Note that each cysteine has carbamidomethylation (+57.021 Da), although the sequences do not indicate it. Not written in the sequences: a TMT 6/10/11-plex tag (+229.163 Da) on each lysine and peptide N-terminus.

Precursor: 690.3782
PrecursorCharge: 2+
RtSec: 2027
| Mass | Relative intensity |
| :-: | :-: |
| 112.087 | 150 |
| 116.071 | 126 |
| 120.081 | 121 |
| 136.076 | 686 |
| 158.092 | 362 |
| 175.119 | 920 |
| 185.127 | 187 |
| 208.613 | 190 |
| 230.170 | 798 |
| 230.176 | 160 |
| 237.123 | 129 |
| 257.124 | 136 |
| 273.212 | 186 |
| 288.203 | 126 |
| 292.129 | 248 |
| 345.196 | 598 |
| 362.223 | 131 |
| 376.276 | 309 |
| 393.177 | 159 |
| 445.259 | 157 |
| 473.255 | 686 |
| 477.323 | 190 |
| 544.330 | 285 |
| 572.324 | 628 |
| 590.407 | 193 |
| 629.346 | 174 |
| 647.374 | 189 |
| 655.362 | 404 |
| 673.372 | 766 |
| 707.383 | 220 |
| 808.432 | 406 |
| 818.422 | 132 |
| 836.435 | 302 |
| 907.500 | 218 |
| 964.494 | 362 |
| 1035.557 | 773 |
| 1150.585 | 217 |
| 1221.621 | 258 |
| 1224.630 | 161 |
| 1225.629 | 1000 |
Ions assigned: 175.119 y(1), 230.170 tag ion, 1035.557 y(8), 673.372 b(4), 136.076 immonium Y, 473.255 b(2), 572.324 b(3), 345.196 b(1), 808.432 y(6), 655.362 b(4)-H2O, 158.092 y(1)-NH3, 964.494 b(6), 836.435 b(5), 292.129 YQ internal, 707.383 y(5), 907.500 y(7), 393.177 TYQ internal, 445.259 a(2), 112.087 immonium R-NH3, 257.124 QQ internal, 818.422 b(5)-H2O, 288.203 y(2)
ID: DQVTYQQLR (99%)
Mods: only the fixed ones
Formula: C57[13C]4H99N16[15N]O19
Calculated mass: 1378.7408 Da
Bonds covered: 8 of 8
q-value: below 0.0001
Taxon: Homo sapiens
Measured neutral mass: 1378.742 Da

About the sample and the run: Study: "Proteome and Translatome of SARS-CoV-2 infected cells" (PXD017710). Species: Homo sapiens. The sample: run type: fraction series; material: cells; fraction: 2. The protein sample was treated with trypsin for digestion. Instrument: Q Exactive HF, HCD.